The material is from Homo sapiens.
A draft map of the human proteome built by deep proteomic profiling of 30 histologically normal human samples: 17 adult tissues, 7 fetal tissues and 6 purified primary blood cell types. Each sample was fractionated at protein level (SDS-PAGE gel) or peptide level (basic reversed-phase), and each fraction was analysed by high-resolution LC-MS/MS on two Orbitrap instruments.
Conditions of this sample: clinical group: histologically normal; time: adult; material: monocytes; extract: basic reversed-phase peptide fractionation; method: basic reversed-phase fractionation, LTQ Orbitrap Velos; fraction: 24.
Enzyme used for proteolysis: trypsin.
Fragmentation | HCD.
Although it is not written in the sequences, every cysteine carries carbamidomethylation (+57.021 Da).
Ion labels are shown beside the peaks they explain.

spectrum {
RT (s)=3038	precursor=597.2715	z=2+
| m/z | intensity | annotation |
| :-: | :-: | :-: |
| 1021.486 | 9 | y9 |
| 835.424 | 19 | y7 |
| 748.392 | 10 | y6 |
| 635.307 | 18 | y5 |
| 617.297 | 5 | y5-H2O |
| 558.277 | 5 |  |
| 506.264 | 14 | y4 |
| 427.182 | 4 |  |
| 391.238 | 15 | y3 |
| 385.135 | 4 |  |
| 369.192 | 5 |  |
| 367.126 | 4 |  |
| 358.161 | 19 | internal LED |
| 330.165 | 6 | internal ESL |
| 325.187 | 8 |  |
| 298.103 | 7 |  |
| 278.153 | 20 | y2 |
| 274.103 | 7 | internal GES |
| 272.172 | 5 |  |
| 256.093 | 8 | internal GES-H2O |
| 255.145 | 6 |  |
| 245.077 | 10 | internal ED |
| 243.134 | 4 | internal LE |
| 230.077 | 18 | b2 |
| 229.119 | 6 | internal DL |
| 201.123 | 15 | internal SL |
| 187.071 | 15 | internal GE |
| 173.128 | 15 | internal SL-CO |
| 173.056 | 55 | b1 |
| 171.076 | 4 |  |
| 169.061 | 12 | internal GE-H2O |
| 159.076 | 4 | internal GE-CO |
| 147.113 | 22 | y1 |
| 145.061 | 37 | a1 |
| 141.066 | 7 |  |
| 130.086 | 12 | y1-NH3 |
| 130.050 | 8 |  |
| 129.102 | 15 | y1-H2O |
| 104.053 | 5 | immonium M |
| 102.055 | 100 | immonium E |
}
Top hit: (+43.01)-EGESLEDLMK (99%)
Modifications: carbamylation on the N-terminus
Chemical formula: C48H80N12O21S
Monoisotopic mass: 1192.5282 Da
Cleavages seen: 9 of 9
Organism: Homo sapiens
Observed mass: 1192.528 Da
Order not shown by the fragments: none